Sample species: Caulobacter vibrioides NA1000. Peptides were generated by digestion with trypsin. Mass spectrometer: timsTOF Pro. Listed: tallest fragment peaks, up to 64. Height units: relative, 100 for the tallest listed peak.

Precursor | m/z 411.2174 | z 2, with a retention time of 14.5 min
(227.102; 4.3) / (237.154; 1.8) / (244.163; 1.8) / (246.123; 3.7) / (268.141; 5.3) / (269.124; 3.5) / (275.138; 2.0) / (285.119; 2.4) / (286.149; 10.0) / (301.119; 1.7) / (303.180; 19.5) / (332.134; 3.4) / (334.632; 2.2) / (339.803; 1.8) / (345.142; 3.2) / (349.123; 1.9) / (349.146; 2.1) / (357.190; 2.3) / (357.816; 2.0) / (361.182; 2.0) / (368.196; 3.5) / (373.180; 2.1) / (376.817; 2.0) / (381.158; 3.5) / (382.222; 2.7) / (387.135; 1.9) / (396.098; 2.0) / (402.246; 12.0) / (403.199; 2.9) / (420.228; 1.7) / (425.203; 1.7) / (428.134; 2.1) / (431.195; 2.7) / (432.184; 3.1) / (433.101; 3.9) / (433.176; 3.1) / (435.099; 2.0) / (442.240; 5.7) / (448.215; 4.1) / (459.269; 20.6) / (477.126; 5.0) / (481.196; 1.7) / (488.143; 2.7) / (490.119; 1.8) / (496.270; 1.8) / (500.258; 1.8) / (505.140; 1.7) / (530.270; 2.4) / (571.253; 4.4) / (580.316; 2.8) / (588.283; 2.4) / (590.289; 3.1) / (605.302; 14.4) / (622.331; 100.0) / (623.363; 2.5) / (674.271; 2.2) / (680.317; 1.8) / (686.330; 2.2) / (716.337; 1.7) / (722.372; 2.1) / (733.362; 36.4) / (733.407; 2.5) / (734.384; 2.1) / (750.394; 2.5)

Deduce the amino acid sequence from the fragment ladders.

With m/z 411.2174 and charge 2+, the precursor has a neutral mass of 820.420 Da.

y ions in order from the C-terminus, measured from water plus a proton (19.018):
y2 303.180: +284.162 = possibly Q + R
y3 402.246: +99.066 = V
y4 459.269: +57.023 = G
y5 622.331: +163.062 = Y
y6 750.394: +128.063 = Q
MH+ exceeds the last y ion by 71.03, corresponding to A

Result: AQYGV<284.162>, incomplete where a mass is shown.

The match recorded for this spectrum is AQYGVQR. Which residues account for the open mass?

The gap of 284.162 is QR, calculated 284.160.
Peptide mass: 820.419 Da (calculated).

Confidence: secure, 99%
Peak assignments: y2 (303.18); y3 (402.25); y4 (459.27); y5 (622.33); y6 (750.39); y2-NH3 (286.15); y4-NH3 (442.24); y5-NH3 (605.30); y6-NH3 (733.36)